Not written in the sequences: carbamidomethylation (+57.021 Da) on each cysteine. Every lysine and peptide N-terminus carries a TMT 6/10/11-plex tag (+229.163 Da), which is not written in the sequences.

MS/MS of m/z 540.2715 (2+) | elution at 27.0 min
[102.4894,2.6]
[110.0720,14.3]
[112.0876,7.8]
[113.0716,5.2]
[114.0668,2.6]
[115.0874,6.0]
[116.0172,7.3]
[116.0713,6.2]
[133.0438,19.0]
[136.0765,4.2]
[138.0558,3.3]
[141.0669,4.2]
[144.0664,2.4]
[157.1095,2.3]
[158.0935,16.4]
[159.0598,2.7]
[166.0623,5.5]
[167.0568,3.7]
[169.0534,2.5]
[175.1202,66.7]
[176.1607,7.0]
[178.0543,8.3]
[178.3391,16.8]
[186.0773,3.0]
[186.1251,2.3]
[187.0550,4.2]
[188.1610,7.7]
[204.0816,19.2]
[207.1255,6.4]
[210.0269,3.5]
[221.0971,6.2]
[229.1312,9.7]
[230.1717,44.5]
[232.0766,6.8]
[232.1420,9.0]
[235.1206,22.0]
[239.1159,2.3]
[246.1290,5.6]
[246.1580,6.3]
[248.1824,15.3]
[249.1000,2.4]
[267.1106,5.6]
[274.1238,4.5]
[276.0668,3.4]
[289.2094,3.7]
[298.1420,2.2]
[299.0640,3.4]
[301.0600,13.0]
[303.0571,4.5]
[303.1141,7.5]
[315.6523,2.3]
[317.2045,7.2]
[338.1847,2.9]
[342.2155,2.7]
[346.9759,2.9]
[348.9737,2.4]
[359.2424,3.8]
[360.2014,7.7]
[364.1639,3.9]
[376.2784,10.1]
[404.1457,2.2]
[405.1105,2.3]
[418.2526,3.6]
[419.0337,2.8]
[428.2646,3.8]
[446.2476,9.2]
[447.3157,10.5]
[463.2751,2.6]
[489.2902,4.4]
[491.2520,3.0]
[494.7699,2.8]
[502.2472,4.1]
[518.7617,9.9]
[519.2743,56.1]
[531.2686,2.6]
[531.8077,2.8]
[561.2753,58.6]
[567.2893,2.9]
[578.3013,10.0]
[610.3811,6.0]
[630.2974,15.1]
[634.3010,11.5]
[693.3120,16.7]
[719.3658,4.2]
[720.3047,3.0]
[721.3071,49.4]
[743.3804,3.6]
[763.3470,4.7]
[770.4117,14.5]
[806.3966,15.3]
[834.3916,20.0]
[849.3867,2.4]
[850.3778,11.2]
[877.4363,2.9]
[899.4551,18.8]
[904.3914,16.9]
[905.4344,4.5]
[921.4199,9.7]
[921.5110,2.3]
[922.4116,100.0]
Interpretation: SEDCLAR, probability 99%
Formula: C40[13C]4H75N12[15N]O16S; Calculated monoisotopic mass: 1078.5280 Da; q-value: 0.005; Protein match: Autotaxin (ENPP2, Q13822); Precursor neutral mass: 1078.528 Da; Peptide ends: one end was not made by the enzyme; Residues whose order the peaks leave open: none
Ion assignments:
112.0876  immonium R-NH3
133.0438  immonium C(cam)
157.1095  y1-H2O
158.0935  y1-NH3
175.1202  y1
229.1312  y2-NH3
230.1717  intact tag
246.1580  y2
289.2094  a1
317.2045  b1
342.2155  y3-NH3
359.2424  y3
405.1105  int. EDC
418.2526  a2
446.2476  b2
502.2472  y4-NH3
519.2743  y4
531.2686  p-H2O 2+
561.2753  b3
634.3010  y5
693.3120  a4
721.3071  b4
763.3470  y6
806.3966  a5
834.3916  b5
877.4363  a6
905.4344  b6

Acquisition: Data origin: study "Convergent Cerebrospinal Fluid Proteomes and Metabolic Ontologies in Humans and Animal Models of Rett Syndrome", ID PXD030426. Organisms in this study: Homo sapiens and Rattus norvegicus. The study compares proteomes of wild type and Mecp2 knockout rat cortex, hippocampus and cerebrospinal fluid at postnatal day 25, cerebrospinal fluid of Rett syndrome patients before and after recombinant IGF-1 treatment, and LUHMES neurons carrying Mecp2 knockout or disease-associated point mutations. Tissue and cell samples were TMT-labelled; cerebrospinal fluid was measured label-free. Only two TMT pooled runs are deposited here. The protease here was trypsin. Precursors were fragmented using HCD; instrument: Orbitrap Fusion Lumos.